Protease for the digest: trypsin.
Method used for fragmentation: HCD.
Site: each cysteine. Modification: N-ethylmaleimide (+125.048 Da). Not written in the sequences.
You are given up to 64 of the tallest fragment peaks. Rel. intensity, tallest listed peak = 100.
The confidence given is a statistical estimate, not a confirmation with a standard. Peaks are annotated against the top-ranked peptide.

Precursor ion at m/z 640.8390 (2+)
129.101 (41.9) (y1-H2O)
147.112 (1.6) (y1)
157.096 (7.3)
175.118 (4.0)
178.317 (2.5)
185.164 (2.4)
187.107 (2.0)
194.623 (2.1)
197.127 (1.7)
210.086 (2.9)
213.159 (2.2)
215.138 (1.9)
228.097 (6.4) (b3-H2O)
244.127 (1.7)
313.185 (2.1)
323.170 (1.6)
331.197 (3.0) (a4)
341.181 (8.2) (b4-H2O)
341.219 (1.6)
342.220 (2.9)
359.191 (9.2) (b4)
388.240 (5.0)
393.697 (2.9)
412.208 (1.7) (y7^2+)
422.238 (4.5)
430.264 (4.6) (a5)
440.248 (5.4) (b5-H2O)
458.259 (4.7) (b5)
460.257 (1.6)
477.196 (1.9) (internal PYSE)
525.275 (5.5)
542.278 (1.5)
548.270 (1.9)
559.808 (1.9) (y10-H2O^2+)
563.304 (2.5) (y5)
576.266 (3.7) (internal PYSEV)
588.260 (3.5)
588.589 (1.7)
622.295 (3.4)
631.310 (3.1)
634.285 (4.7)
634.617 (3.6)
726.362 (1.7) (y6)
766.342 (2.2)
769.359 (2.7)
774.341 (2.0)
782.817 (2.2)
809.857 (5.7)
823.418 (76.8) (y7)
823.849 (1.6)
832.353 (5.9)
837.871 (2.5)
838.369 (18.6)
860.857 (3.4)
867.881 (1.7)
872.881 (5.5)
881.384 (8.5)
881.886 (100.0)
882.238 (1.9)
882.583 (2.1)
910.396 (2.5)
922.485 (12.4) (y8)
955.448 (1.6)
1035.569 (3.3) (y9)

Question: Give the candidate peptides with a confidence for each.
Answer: GSTLVPYSEVTK (firm)